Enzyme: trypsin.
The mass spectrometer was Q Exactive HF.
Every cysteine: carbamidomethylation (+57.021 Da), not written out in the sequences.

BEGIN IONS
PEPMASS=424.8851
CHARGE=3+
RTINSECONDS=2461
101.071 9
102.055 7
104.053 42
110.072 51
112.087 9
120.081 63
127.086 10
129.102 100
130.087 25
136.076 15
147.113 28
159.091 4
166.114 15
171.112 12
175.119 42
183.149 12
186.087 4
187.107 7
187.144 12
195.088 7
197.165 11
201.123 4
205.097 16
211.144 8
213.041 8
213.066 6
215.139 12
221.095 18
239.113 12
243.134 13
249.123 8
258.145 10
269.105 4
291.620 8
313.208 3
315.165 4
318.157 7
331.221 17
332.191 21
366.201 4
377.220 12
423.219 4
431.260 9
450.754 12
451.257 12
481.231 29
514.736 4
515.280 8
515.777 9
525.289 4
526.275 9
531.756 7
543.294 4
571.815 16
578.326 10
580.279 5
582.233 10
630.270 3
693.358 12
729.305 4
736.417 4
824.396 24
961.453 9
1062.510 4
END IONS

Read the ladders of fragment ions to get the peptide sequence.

The precursor at m/z 424.8851, charge 3+, has a neutral mass of 1271.633 Da.

y series, C-terminal end first, starting from the mass of water plus a proton (19.018):
y1 147.113: +128.095 = K
y3 332.191: +185.078 = perhaps A + N, or G + Q (order unknown)
y4 431.260: +99.069 = V
y5 578.326: +147.066 = F
y6 693.358: +115.032 = D
y7 824.396: +131.038 = M
y8 961.453: +137.057 = H
y9 1062.510: +101.057 = T
Subtract the last y ion from the whole peptide (MH+): 210.13 = perhaps L/I + P (order unknown)

Putting the steps together: <210.13>THMDFV<185.078>K. This is not a full sequence.

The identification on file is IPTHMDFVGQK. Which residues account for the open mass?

IP weighs 210.137, for the gap of 210.13.
GQ weighs 185.080, for the gap of 185.078.
Total: 1271.633 Da calculated, 1271.633 Da from the precursor.

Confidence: 0.99
Peak assignments: 147.113 -> y1, 332.191 -> y3, 431.260 -> y4, 578.326 -> y5, 693.358 -> y6, 824.396 -> y7, 961.453 -> y8, 481.231 -> y8^2, 1062.510 -> y9, 531.756 -> y9^2, 580.279 -> y10^2, 211.144 -> b2, 129.102 -> y1-H2O, 130.087 -> y1-NH3, 258.145 -> y2-NH3, 315.165 -> y3-NH3, 183.149 -> a2, 186.087 -> internal GQ, 239.113 -> internal TH, 269.105 -> internal HM, 582.233 -> internal PTHMD, 729.305 -> internal PTHMDF, 101.071 -> Q immonium, 104.053 -> M immonium, 110.072 -> H immonium, 120.081 -> F immonium